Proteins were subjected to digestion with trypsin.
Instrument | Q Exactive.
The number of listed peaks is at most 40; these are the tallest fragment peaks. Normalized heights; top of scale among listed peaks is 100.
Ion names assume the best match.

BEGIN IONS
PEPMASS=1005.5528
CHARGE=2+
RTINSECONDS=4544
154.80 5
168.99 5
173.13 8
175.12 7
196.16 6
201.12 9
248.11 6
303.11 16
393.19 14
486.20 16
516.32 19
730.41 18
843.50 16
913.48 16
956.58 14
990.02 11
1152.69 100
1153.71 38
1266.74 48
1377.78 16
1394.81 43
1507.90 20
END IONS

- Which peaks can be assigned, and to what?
  - 173.13: a2
- 175.12: y1
- 201.12: b2
- 303.11: internal MGN
- 486.20: b5-NH3
- 516.32: y4
- 730.41: y6
- 843.50: y7
- 956.58: y8
- 1152.69: y10
- 1266.74: y11
- 1377.78: y12-NH3
- 1394.81: y12
- 1507.90: y13

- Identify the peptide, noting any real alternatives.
  SLMGNIQNPVLIVDELVR
Match probability: 99%

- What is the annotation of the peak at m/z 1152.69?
  The ion y10 gives the peak at m/z 1152.69; it corresponds to the last 10 residues (PVLIVDELVR), charge 1+.

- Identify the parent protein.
  Uncharacterized protein (MDCFG202_LOCUS218648, A0A9N8WRY1, Gibberella zeae), residues 131 to 148; the same sequence is also encoded elsewhere (other genes: 1).